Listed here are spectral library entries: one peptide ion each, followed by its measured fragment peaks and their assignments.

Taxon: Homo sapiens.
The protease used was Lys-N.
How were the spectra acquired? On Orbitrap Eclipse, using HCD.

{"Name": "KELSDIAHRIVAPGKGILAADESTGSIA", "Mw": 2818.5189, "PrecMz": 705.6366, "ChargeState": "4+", "data": [[1333.753,0.25,"b12"],[1262.722,0.14,"b11"],[1143.637,0.32,"b22^2 13C"],[1143.134,0.17,"b22^2"],[1078.607,0.17,"b21^2"],[1021.590,0.21,"b20^2 13C"],[1021.097,0.15,"b20^2"],[1015.082,0.12],[1014.565,0.12],[985.574,0.19,"b19^2"],[950.057,0.18,"b18^2"],[903.440,0.25],[894.494,0.14],[893.518,0.24,"b17^2"],[873.472,0.18],[867.136,0.58],[861.133,0.15],[858.130,0.19],[855.462,0.17],[844.131,0.16,"b25^3"],[838.122,0.20],[832.113,0.13],[829.451,0.12],[819.444,0.22],[819.125,0.21],[813.111,0.15],[808.461,0.14,"b15^2"],[792.090,0.24],[791.438,0.39,"b23^3"],[786.087,0.25],[785.433,0.62],[776.427,0.11],[762.424,0.58,"b22^3"],[753.094,0.14],[744.922,0.14],[744.411,0.19,"b14^2"],[719.411,1.00,"b21^3"],[713.733,0.16],[681.065,0.28,"b20^3"],[671.730,0.15],[667.383,0.91,"b12^2"],[657.392,0.17,"b19^3"],[648.388,0.13],[641.847,0.15],[641.597,0.14],[633.715,0.13,"b18^3"],[631.863,0.45,"b11^2"],[624.369,0.16],[618.252,0.11],[596.018,0.15,"b17^3"],[586.686,0.14],[582.329,0.14,"b10^2"],[573.287,0.16,"b5"],[540.055,0.22],[539.808,0.17],[525.787,0.13,"b9^2"],[245.077,0.13,"internal DE"],[240.134,0.26,"b2-H2O"],[229.042,0.12],[228.097,0.28],[203.139,0.52,"y2"],[173.128,0.14],[136.076,0.18],[129.102,0.68]]}
Confidence: 99%

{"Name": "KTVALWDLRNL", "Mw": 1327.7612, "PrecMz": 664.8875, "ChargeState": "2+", "data": [[1099.628,0.19,"y9"],[1011.531,0.25],[1000.556,0.22,"y8"],[929.502,0.20,"y7"],[863.444,0.13],[816.436,0.21,"y6"],[745.422,0.15],[608.342,0.13],[515.326,0.12,"y4"],[437.180,0.13],[243.134,0.41],[230.151,0.12,"b2"],[229.043,0.37],[229.013,0.21],[213.123,0.62,"b2-NH3"],[204.098,0.34],[197.164,0.10],[197.128,0.26],[189.768,0.11],[187.071,0.38],[163.688,0.10],[159.091,0.21,"Imm-W"],[157.134,0.11],[156.076,0.11],[147.076,0.14],[136.076,0.48],[132.102,0.22,"y1"],[130.064,0.18],[130.050,0.30],[129.701,0.11],[129.102,1.00],[120.081,0.36]]}
Confidence: 99%

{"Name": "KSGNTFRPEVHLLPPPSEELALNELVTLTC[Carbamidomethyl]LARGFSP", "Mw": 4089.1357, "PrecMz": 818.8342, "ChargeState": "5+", "data": [[1479.806,0.20,"b13"],[1435.751,0.06],[1329.703,0.10],[1322.719,0.07],[1321.695,0.08,"y12"],[1264.663,0.06],[1222.627,0.16,"y11"],[1207.641,0.19],[1206.633,0.05],[1177.572,0.12],[1150.610,0.16,"b21^2"],[1121.586,0.09,"y10"],[1115.585,0.10,"b20^2 13C"],[1115.088,0.06,"b20^2"],[1107.562,0.09],[1058.548,0.34,"b19^2"],[1008.494,0.25,"y9"],[1006.506,0.07],[992.526,0.12],[934.486,0.06],[924.493,0.06],[907.440,0.14,"y8"],[893.433,0.11],[886.463,0.20,"b24^3 13C"],[886.127,0.09,"b24^3"],[880.455,0.05],[843.452,0.08],[837.967,0.07],[837.450,0.06,"b15^2"],[821.408,0.08],[816.441,0.09],[792.387,0.08],[789.446,0.07],[788.932,0.06,"b14^2"],[778.408,0.07],[767.407,0.21,"b21^3"],[762.063,0.05],[750.371,0.07],[743.727,0.16,"b20^3"],[740.405,1.00,"b13^2"],[731.892,0.06,"b13-NH3^2"],[726.908,0.10],[726.409,0.09],[706.033,0.49,"b19^3"],[697.029,0.06],[683.860,0.28,"b12^2"],[669.869,0.10],[663.350,0.13,"b18^3 13C"],[663.018,0.08,"b18^3"],[637.278,0.17,"internal PPPSEE"],[634.330,0.08,"y6"],[627.320,0.19,"b11^2"],[589.288,0.10],[563.291,0.10,"y5"],[526.290,0.09,"b14^3"],[494.274,0.08,"b13^3 13C"],[493.941,0.07,"b13^3"],[456.246,0.06,"b12^3"],[357.176,0.09,"internal LNE"],[244.094,0.12,"internal NE"],[229.029,0.17],[203.102,0.49,"y2"],[129.102,0.09],[120.081,0.23,"Imm-F"]]}
Confidence: 99%